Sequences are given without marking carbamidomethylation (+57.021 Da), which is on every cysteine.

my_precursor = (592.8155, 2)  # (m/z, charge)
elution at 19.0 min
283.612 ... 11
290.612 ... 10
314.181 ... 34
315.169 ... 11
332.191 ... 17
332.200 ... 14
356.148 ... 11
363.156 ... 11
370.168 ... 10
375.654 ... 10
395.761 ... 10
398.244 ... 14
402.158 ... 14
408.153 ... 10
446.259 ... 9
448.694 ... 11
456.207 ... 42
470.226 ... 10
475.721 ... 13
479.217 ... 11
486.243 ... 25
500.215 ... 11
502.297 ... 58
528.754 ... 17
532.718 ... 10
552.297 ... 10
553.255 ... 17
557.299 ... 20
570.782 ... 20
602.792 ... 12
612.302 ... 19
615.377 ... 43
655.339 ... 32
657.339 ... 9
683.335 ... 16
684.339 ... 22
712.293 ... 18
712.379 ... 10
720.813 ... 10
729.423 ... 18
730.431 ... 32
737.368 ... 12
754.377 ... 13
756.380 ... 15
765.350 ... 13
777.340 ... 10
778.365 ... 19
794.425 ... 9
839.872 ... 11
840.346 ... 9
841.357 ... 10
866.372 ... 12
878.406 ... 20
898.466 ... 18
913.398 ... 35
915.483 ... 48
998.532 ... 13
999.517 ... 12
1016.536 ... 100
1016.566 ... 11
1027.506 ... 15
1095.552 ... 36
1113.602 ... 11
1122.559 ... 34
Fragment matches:
1016.54  y10
502.30  y5
915.48  y9
615.38  y6
456.21  b5
314.18  y3-H2O
655.34  a7
557.30  y11 2+
729.42  y7
898.47  y9-NH3
332.19  y3
683.34  b7
402.16  internal-TGEN
998.53  y10-H2O
754.38  b8
999.52  y10-NH3
1113.60  y11
315.17  y3-NH3
Match: APTGENLAVQGK (very high)
Modifications: none
Error: -2.7 ppm
Explained intensity: 43%
Bonds covered: 8 of 11
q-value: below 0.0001
Protein: Si:ch211-215k15.4 (LOC116036024, A0A8C9Z166)

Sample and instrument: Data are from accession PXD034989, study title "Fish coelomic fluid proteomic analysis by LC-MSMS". The digesting enzyme was trypsin. For these measurements the instrument was timsTOF Pro.